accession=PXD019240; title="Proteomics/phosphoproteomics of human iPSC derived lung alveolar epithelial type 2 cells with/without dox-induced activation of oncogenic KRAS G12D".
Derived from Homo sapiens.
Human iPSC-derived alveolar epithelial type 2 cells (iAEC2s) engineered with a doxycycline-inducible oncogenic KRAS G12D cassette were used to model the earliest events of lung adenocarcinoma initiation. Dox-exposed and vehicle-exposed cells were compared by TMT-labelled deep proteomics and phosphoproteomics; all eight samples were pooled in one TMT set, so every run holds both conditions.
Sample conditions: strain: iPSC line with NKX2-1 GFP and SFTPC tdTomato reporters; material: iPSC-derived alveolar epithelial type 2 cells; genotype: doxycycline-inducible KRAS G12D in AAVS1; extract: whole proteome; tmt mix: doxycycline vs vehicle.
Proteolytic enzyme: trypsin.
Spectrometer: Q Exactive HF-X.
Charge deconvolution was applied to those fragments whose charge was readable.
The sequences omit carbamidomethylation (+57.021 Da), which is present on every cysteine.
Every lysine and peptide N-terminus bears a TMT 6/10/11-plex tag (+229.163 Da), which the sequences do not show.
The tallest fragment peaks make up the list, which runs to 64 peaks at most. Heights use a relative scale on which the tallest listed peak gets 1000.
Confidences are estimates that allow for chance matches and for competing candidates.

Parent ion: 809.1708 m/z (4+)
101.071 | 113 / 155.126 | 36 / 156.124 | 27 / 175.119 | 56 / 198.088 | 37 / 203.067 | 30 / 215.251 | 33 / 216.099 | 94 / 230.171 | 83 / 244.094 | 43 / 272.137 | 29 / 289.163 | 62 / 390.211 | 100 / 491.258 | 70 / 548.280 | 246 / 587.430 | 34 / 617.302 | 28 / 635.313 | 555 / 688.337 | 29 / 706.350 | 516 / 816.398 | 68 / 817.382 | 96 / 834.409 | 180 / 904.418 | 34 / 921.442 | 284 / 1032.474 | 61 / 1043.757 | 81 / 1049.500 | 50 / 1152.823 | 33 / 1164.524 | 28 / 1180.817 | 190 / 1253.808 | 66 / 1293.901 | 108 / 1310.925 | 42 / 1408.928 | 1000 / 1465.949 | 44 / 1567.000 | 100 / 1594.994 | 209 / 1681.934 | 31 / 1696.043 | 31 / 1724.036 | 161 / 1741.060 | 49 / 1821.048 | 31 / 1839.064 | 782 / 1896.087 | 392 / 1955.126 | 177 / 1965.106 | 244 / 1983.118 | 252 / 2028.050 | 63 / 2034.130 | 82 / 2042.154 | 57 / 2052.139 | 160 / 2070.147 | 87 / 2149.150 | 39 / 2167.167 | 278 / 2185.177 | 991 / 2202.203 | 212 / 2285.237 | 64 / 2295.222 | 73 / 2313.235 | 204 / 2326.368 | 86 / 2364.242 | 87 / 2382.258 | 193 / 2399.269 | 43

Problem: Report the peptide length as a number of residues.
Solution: It has 25 residues.

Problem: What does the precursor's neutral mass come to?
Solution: The neutral mass is 3232.654 Da, from (m/z − 1.00728) × 4.

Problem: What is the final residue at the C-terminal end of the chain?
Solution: Arginine, written R.

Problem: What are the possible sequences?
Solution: {"KVKHLDGEEDGSSDQSQASGTTGGR": "99%"}

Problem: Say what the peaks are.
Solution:
y1: 175.119
y3: 289.163
y4: 390.211
y5: 491.258
y6: 548.280
y7: 635.313
y8: 706.350
y9: 834.409
y10: 921.442
y11: 1049.500
y12: 1164.524
b1: 587.430
b3: 1043.757
b4: 1180.817
b5: 1293.901
b6: 1408.928
b7: 1465.949
b8: 1594.994
b9: 1724.036
b10: 1839.064
b11: 1896.087
b12: 1983.118
b13: 2070.147
b14: 2185.177
b15: 2313.235
y3-NH3: 272.137
y7-H2O: 617.302
y8-H2O: 688.337
y9-H2O: 816.398
y9-NH3: 817.382
y10-NH3: 904.418
y11-NH3: 1032.474
b10-H2O: 1821.048
b12-H2O: 1965.106
b13-H2O: 2052.139
b14-H2O: 2167.167
b15-H2O: 2295.222
b16-H2O: 2382.258
a4: 1152.823
a8: 1567.000
a9: 1696.043
a12: 1955.126
a13: 2042.154
a15: 2285.237
internal QS-H2O: 198.088
internal SD: 203.067
internal QS: 216.099
internal DQ: 244.094
imm Q: 101.071
intact tag: 230.171

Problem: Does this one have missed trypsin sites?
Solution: Cleavage was missed after K1 and K3, for a total of 2.

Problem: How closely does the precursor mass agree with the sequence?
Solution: The deviation from the calculated m/z of 809.1705 is +0.4 ppm.

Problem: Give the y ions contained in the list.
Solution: y1, y3, y4, y5, y6, y7, y8, y9, y10, y11 and y12.

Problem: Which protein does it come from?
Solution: Melanoma-associated antigen D2 (MAGED2, Q9UNF1), residues 179 to 203.